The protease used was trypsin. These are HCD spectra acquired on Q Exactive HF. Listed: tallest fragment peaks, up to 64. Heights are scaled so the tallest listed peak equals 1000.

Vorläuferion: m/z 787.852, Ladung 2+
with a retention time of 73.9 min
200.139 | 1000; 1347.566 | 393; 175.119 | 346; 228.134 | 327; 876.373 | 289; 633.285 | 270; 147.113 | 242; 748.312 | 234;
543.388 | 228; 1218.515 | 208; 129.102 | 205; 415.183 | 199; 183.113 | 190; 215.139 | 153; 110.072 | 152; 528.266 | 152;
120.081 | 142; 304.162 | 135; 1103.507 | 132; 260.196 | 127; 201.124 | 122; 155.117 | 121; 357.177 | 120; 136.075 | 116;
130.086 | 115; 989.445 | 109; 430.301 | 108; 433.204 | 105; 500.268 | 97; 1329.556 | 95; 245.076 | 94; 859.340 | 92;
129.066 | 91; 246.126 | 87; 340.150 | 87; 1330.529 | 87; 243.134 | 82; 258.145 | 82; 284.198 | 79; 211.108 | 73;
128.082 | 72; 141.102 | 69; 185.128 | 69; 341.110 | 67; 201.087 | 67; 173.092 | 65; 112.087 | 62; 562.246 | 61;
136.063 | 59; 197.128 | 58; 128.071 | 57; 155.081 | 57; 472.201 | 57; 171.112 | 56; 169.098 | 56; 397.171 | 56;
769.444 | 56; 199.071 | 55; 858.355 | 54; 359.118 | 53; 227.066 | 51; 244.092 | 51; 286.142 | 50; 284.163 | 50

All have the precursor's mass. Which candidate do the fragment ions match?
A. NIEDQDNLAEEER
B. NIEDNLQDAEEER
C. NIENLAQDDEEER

B: NIEDNLQDAEEER.

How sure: confident
Assignments:
y1 175.119
y2 304.162
y3 433.204
y4 562.246
y5 633.285
y6 748.312
y7 876.373
y8 989.445
y9 1103.507
y10 1218.515
y11 1347.566
b2 228.134
b3 357.177
b4 472.201
y7-H2O 858.355
y7-NH3 859.340
y11-H2O 1329.556
y11-NH3 1330.529
b2-NH3 211.108
b3-NH3 340.150
a2 200.139
int AE-CO 173.092
int AE 201.087
int IE-CO 215.139
int ED-H2O 227.066
int IE 243.134
int QD 244.092
int ED 245.076
int EDN-H2O 341.110
int EDN 359.118
imm R-NH3 112.087